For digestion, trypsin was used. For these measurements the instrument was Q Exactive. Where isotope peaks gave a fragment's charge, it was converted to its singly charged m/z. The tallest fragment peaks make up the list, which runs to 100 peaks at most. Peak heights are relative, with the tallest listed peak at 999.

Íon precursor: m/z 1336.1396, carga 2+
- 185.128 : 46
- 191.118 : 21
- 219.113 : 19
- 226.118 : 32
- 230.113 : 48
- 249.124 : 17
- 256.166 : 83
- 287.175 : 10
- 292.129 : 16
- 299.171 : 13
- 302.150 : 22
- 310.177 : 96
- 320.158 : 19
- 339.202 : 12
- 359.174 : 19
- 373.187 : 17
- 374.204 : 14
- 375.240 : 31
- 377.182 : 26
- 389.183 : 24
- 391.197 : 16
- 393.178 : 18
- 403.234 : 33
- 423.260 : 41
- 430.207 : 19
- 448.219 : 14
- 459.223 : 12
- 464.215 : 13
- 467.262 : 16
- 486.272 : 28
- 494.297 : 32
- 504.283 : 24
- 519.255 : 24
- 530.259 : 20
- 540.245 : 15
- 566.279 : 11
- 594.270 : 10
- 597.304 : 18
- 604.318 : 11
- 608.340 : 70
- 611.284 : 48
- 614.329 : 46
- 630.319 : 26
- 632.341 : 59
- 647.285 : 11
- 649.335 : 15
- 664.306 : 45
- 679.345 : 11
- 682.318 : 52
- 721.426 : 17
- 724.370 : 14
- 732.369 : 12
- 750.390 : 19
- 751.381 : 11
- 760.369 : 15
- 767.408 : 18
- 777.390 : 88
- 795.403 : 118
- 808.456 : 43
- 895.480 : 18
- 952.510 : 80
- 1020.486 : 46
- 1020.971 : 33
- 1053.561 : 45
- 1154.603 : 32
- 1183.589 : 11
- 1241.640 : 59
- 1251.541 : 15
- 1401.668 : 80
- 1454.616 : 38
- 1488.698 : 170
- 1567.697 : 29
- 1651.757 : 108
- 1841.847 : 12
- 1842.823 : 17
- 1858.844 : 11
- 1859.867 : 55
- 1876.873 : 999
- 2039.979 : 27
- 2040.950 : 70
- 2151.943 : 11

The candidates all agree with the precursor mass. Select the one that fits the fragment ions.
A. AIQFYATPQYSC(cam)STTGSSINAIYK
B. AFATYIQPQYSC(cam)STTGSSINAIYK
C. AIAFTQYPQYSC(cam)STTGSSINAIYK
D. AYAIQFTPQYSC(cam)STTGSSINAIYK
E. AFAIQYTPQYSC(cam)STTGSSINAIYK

Answer: C, AIAFTQYPQYSC(cam)STTGSSINAIYK.

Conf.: firm, 99%
Fragment assignments: 1876.873 = y17, 1488.698 = y14, 795.403 = b7, 1651.757 = y15, 310.177 = y2, 777.390 = b7-H2O, 256.166 = b3, 1401.668 = y13, 952.510 = y9, 608.340 = y5, 632.341 = b6, 1241.640 = y12, 230.113 = int TQ, 185.128 = b2, 614.329 = b6-H2O, 1053.561 = y10, 808.456 = y7, 423.260 = y3, 403.234 = b4, 1154.603 = y11, 226.118 = int PQ, 494.297 = y4, 375.240 = a4, 486.272 = b5-H2O, 377.182 = int FTQ, 389.183 = int QYP, 504.283 = b5, 302.150 = int AFT-H2O, 191.118 = int AF-CO, 359.174 = int FTQ-H2O, 320.158 = int AFT, 219.113 = int AF, 393.178 = int TQY, 767.408 = a7, 895.480 = y8, 721.426 = y6, 249.124 = int FT, 292.129 = int QY, 540.245 = int FTQY, 448.219 = int AFTQ, 299.171 = int INA, 1183.589 = b10